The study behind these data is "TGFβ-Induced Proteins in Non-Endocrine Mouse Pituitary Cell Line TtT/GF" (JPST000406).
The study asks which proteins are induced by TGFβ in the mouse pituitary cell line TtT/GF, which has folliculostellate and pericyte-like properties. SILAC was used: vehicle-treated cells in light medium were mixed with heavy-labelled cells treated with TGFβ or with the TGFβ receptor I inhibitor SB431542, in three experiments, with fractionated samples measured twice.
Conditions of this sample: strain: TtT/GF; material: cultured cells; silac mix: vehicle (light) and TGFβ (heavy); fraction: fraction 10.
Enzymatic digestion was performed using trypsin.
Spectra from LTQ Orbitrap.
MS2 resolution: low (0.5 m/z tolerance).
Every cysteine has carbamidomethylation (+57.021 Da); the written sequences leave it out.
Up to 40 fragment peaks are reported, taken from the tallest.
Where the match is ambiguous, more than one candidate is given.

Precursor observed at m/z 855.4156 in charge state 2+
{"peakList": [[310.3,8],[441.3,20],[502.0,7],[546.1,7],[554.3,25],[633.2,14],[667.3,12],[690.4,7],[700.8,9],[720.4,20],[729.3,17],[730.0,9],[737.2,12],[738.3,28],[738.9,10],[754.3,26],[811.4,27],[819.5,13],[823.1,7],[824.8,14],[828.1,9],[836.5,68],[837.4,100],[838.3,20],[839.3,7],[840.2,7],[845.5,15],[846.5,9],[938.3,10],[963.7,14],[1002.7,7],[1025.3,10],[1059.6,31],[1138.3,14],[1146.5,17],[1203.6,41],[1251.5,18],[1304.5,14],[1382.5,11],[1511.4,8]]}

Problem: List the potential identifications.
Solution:
* SFGGGTGSGFTSLLMER[+6.0201], very strong

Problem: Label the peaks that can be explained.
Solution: 310.3 (y2+), 441.3 (y3+), 554.3 (y4+), 667.3 (y5+), 754.3 (y6+), 1002.7 (y8+), 502.0 (y8++), 1059.6 (y9+), 1146.5 (y10+), 1203.6 (y11+), 1304.5 (y12+), 738.3 (y15++), 729.3 (y15-H2O++), 546.1 (b7-H2O+), 633.2 (b8-H2O+), 690.4 (b9-H2O+), 938.3 (b11-H2O+), 1025.3 (b12-H2O+), 1138.3 (b13-H2O+), 1251.5 (b14-H2O+), 1382.5 (b15-H2O+), 837.4 (b10-H2O+ or y7-H2O+)

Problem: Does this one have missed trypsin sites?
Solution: Zero missed sites.

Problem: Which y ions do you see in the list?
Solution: y2, y3, y4, y5, y6, y8, y9, y10, y11, y12 and y15.

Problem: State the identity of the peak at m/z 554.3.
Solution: The peak at m/z 554.3 is assigned to y4+, which represents the last 4 residues (LMER), charge 1+.

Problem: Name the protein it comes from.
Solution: Tubulin alpha chain-like 3 (Tubal3, Q3UX10), residues 147 to 163 (shared; other genes: 6).